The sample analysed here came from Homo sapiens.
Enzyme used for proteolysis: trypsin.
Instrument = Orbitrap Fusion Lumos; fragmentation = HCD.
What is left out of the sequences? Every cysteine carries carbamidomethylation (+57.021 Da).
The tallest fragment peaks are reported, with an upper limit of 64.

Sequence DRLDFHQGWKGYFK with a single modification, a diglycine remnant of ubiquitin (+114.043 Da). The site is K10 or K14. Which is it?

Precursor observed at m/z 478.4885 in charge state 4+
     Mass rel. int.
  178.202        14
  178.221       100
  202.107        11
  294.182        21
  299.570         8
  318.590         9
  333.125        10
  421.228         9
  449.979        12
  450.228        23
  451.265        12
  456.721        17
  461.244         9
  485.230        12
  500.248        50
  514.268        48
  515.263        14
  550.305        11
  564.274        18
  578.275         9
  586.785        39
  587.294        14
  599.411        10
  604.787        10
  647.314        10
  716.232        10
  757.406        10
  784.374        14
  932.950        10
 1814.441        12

Localized to K10: DRLDFHQGWK(gg)GYFK. Localization to K10 is in line with y2 at 294.182 and y4 at 514.268; localization to K14 is not.

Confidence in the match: secure
Peak identities:
294.18 y2
456.72 b7++
485.23 b8++
500.25 b4
514.27 y4
578.28 b9++
647.31 b5
784.37 b6